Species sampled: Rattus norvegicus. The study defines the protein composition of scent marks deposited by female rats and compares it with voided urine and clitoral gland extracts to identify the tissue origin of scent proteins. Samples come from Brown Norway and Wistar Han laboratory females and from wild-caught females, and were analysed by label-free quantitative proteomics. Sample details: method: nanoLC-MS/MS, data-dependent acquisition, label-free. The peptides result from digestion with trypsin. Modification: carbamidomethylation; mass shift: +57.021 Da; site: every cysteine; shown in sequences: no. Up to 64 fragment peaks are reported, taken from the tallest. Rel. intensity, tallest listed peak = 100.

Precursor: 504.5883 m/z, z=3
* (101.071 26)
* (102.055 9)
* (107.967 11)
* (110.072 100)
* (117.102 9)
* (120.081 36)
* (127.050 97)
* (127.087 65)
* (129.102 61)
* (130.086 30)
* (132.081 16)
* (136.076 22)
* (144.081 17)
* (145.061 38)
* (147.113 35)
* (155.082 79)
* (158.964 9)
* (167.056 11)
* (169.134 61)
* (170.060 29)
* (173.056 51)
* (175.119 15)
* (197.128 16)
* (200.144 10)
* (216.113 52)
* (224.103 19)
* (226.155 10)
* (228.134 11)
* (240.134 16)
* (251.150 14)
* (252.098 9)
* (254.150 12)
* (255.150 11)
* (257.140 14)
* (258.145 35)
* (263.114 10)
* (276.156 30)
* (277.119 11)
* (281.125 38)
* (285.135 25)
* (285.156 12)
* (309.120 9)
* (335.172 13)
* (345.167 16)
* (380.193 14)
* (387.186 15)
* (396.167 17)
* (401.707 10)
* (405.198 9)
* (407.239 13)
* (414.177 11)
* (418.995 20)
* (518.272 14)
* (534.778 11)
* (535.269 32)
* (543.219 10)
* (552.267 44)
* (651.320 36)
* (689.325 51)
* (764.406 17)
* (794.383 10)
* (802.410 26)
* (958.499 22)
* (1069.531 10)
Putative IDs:
1) GDGPVQGVIHFEQ[+0.9840]K (0.99)
Modifications: deamidation on Q13
Monoisotopic mass: 1510.7416 Da
Error: +1.0 ppm
Bonds covered: 8 of 13
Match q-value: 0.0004
Precursor neutral mass: 1510.743 Da
Stretches of unproven order: G1-D2, G3-Q6, G7-V8
Fragment assignments:
- y1, 147.113
- y2, 276.156
- y3, 405.198
- y4, 552.267
- y5, 689.325
- y5++, 345.167
- y6, 802.410
- y6++, 401.707
- y8, 958.499
- b2, 173.056
- y1-H2O, 129.102
- y1-NH3, 130.086
- y2-H2O, 258.145
- y3-H2O, 387.186
- y9-NH3, 1069.531
- y9-H2O++, 534.778
- y9-NH3++, 535.269
- b4-H2O, 309.120
- a2, 145.061
- internal GPV, 254.150
- internal VQG, 285.156
- internal HFE-H2O, 396.167
- internal GVIH, 407.239
- internal HFE, 414.177
- internal HFEQ[+0.9840], 543.219
- imm(Q), 101.071
- imm(E), 102.055
- imm(H), 110.072
- imm(F), 120.081